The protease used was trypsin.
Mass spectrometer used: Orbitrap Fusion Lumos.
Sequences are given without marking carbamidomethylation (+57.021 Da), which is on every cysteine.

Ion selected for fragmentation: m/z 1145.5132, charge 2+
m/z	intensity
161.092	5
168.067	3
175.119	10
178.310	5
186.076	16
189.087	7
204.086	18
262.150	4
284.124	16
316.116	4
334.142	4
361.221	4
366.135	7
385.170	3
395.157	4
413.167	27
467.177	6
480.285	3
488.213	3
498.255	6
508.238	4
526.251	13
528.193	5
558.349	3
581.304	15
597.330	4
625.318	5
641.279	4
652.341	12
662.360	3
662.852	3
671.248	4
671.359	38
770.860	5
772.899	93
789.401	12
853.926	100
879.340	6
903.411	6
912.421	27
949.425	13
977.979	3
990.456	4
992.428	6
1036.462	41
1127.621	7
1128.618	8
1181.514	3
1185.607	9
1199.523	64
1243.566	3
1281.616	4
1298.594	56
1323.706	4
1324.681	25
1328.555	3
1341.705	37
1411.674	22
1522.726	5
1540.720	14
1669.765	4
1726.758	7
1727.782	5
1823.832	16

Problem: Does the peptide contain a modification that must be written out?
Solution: No modifications to list.

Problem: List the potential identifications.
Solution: TSYDPGEEIVYSCHAGYVSR
Est. probability: 0.99

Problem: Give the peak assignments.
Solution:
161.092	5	a2
168.067	3	unassigned
175.119	10	y1
178.310	5	unassigned
186.076	16	unassigned
189.087	7	b2
204.086	18	unassigned
262.150	4	y2
284.124	16	int. PGE
316.116	4	int. GEE
334.142	4	b3-H2O
361.221	4	y3
366.135	7	unassigned
385.170	3	unassigned
395.157	4	unassigned
413.167	27	int. PGEE
467.177	6	b4
480.285	3	unassigned
488.213	3	unassigned
498.255	6	unassigned
508.238	4	unassigned
526.251	13	int. PGEEI
528.193	5	unassigned
558.349	3	unassigned
581.304	15	y5
597.330	4	unassigned
625.318	5	int. PGEEIV
641.279	4	unassigned
652.341	12	y6
662.360	3	unassigned
662.852	3	unassigned
671.248	4	unassigned
671.359	38	unassigned
770.860	5	y13(2+)
772.899	93	unassigned
789.401	12	y7
853.926	100	unassigned
879.340	6	b8
903.411	6	y16-H2O(2+)
912.421	27	y16(2+)
949.425	13	y8
977.979	3	unassigned
990.456	4	unassigned
992.428	6	b9
1036.462	41	y9
1127.621	7	unassigned
1128.618	8	unassigned
1181.514	3	y10-H2O
1185.607	9	unassigned
1199.523	64	y10
1243.566	3	unassigned
1281.616	4	unassigned
1298.594	56	y11
1323.706	4	unassigned
1324.681	25	unassigned
1328.555	3	unassigned
1341.705	37	unassigned
1411.674	22	y12
1522.726	5	unassigned
1540.720	14	y13
1669.765	4	y14
1726.758	7	unassigned
1727.782	5	unassigned
1823.832	16	y16